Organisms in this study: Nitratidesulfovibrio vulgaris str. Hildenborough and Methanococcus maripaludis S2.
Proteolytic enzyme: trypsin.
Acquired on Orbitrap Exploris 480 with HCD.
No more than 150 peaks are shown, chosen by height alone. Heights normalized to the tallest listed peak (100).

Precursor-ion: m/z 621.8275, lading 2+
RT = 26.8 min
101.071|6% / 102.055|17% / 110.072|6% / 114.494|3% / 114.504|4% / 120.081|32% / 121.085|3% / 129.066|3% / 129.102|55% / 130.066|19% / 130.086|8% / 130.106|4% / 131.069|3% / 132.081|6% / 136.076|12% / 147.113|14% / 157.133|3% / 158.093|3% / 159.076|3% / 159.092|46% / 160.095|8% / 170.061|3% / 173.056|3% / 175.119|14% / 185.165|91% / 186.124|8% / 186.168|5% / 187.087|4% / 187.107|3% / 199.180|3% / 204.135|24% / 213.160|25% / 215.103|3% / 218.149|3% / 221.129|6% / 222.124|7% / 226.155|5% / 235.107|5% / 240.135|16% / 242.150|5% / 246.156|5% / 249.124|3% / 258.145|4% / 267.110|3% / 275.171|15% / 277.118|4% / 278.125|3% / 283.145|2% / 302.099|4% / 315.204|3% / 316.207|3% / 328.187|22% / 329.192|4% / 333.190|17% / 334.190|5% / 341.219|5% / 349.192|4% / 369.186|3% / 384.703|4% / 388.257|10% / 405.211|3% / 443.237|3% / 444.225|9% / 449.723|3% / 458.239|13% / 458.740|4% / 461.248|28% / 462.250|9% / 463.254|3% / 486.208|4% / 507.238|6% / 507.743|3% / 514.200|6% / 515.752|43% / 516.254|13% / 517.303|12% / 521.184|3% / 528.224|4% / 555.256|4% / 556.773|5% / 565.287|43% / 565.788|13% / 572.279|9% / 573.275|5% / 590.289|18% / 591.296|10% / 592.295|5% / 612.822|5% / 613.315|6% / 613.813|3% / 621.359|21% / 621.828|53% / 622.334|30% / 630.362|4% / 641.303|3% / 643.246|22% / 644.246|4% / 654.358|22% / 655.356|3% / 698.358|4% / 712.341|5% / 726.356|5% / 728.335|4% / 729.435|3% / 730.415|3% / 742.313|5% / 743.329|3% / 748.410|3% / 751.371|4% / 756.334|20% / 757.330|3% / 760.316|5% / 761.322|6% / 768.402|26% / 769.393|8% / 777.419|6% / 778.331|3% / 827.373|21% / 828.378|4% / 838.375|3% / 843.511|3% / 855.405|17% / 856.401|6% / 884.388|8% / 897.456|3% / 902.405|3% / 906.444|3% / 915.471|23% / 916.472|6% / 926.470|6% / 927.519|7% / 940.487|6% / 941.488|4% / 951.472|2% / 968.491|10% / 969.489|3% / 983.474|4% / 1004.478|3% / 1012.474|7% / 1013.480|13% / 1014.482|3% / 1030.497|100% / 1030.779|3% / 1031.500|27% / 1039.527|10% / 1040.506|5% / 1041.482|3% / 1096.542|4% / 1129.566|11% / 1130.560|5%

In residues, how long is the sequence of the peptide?
Its length is 11 residues.

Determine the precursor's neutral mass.
By the relation M = (m/z − 1.00728) × 2, M is 1241.640 Da.

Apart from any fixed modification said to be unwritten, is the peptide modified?
No modifications to list.

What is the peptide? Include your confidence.
LVDFNHELAGK
Posterior probability: 0.99
Other possibilities: none

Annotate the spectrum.
y9 1030.497 | a2 185.165 | y1-H2O 129.102 | parent^2 621.828 | y10^2 565.287 | y9^2 515.752 | F immonium 120.081 | parent^2 isotope 622.334 | y9 isotope 1031.500 | y7 768.402 | b2 213.160 | y2 204.135 | y8 915.471 | y6 654.358 | b3 328.187 | b7 855.405 | E immonium 102.055 | y3 275.171 | y1 147.113 | y10^2 isotope 565.788 | y8^2 458.239 | y9^2 isotope 516.254 | y9-NH3 1013.480 | y5 517.303 | y10 1129.566 | y4 388.257 | b8 968.491 | b9 1039.527 | y2-H2O 186.124 | y1-NH3 130.086 | a8 940.487 | H immonium 110.072 | y8 isotope 916.472 | parent-NH3^2 613.315 | b7 isotope 856.401 | int(AG-CO) 101.071 | y9-NH3^2 507.238 | parent-H2O^2 612.822 | b6 726.356 | y10-NH3^2 556.773 | a2 isotope 186.168 | y10 isotope 1130.560 | int(LAG) 242.150 | y7-NH3 751.371 | b10 1096.542 | int(FNHE) 528.224 | y1-H2O isotope 130.106 | y7^2 384.703 | y3-NH3 258.145 | b3 isotope 329.192 | y8^2 isotope 458.740 | a8 isotope 941.488 | int(AG) 129.066 | int(VD) 215.103 | y8-NH3^2 449.723 | b7-NH3 838.375 | int(HE) 267.110 | parent-NH3^2 isotope 613.813 | b8 isotope 969.489 | y2-NH3 187.107 | y6 isotope 655.356 | F immonium isotope 121.085 | y9-NH3^2 isotope 507.743 | y9-NH3 isotope 1014.482 | y8-H2O 897.456

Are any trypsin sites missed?
No missed cleavages.

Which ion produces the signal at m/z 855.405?
m/z: 855.405 | Ion: b7 | Description: the first 7 residues (LVDFNHE), charge 1+